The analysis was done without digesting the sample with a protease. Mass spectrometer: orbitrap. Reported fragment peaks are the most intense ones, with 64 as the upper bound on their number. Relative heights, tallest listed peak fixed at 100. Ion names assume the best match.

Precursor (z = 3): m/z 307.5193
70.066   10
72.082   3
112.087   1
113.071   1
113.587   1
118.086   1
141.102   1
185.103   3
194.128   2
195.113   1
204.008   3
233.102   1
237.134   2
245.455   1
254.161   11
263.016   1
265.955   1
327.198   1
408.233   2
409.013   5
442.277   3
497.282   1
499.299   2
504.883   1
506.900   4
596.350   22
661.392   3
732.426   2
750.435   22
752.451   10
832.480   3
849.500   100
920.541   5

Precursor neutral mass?
919.536 Da; that is (m/z − 1.00728) times 3.

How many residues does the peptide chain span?
Number of residues: 9.

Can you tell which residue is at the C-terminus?
Valine [V].

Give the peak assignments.
849.500 y8
596.350 y6
254.161 int PR
752.451 y7
70.066 Imm-P
920.541 prec
832.480 y8-NH3
661.392 int PRPGPR
442.277 y4
72.082 Imm-V
499.299 y5
732.426 b7
408.233 int PRPG
112.087 Imm-R-NH3
118.086 y1
141.102 a2

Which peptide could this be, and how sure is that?
APRPGPRAV (prob. 99%)

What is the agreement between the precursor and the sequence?
Calculation gives m/z 307.5190, hence an error of +1.0 ppm.

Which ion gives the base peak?
m/z: 849.500 | Ion: y8 | Description: the last 8 residues (PRPGPRAV), charge 1+